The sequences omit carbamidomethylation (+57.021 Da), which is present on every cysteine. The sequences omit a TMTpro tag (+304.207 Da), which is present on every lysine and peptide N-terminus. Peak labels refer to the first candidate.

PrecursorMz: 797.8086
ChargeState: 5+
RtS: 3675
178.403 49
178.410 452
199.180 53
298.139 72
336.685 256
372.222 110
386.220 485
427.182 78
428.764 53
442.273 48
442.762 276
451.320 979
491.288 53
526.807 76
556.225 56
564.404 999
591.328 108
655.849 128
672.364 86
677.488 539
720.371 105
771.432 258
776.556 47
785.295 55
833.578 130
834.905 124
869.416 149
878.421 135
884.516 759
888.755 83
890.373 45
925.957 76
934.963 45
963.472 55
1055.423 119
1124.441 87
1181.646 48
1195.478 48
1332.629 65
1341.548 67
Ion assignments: y1 at 451.32; y2 at 564.40; y3 at 677.49; y4 at 776.56; y5 at 833.58; b1 at 442.27; b3 at 672.36; b3²⁺ at 336.69; b4 at 771.43; b4²⁺ at 386.22; b5 at 884.52; b5²⁺ at 442.76; b6²⁺ at 491.29; b7²⁺ at 526.81; b8 at 1181.65; b8²⁺ at 591.33; b9²⁺ at 655.85; b10²⁺ at 720.37; b12²⁺ at 834.91; b13²⁺ at 878.42; b14²⁺ at 934.96; b15²⁺ at 963.47; b13-H2O²⁺ at 869.42; b14-H2O²⁺ at 925.96; int(PAE) at 298.14; int(PAEE) at 427.18; int(PAEEE) at 556.23
Ranking:
#1 HTEVLPAEEENDSLGADGTHGAGAMESAAGVLIK, 0.99
Modified residues: only the fixed ones
Formula: C157[13C]14H276N42[15N]4O60S
Calculated mass: 3984.0032 Da
Precursor neutral mass: 3984.007 Da
Stretches of unproven order: T2-E3, N11-D12, A16-A29

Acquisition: The sample under study is from Homo sapiens. Experimental condition: strain: HCT116; material: cell lysate; extract: soluble fraction after 48-58 °C heat gradient; multiplexed treatments: water control, O-acetyl-ADP-ribose, ADP-ribose, nicotinamide, NAD, AMP (1 mM each). Proteins were digested with trypsin. The instrument was Orbitrap Fusion Lumos, and the fragmentation method was HCD.